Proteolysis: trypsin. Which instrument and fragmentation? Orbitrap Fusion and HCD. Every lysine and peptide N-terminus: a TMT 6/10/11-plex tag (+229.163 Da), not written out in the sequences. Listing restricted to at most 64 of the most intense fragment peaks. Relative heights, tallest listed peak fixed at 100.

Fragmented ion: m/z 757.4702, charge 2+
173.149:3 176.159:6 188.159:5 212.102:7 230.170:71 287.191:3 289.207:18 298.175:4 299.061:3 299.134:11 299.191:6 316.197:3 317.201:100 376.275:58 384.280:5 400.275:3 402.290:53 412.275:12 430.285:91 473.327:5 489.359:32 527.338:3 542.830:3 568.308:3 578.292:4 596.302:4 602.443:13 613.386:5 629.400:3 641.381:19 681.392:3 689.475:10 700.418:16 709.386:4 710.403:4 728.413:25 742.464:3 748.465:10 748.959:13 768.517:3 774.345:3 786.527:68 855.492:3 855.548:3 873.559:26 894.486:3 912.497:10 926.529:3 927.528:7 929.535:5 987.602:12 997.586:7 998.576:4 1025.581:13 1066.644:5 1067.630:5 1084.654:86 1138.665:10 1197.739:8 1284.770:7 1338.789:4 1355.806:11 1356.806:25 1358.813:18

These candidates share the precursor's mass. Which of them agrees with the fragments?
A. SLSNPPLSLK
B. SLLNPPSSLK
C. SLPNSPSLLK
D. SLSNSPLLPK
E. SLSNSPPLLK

Option C, SLPNSPSLLK. b and y ions matched to peaks: 12 for A, 9 for B, 18 for C, 8 for D and 11 for E.

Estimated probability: 99%
Matched peaks: 212.102 [internal-PN], 230.170 [tag ion], 289.207 [a1+], 298.175 [internal-PSL], 299.134 [internal-PNS], 317.201 [b1+], 376.275 [y1+], 402.290 [a2+], 412.275 [b2-H2O+], 430.285 [b2+], 489.359 [y2+], 527.338 [b3+], 542.830 [y8++], 596.302 [internal-PNSPSL], 602.443 [y3+], 613.386 [a4+], 641.381 [b4+], 689.475 [y4+], 700.418 [a5+], 710.403 [b5-H2O+], 728.413 [b5+], 748.465 [prec-H2O++], 748.959 [prec-NH3++], 768.517 [y5-H2O+], 786.527 [y5+], 855.548 [y6-H2O+], 873.559 [y6+], 894.486 [b7-H2O+], 912.497 [b7+], 987.602 [y7+], 997.586 [a8+], 1025.581 [b8+], 1066.644 [y8-H2O+], 1067.630 [y8-NH3+], 1084.654 [y8+], 1138.665 [b9+], 1197.739 [y9+]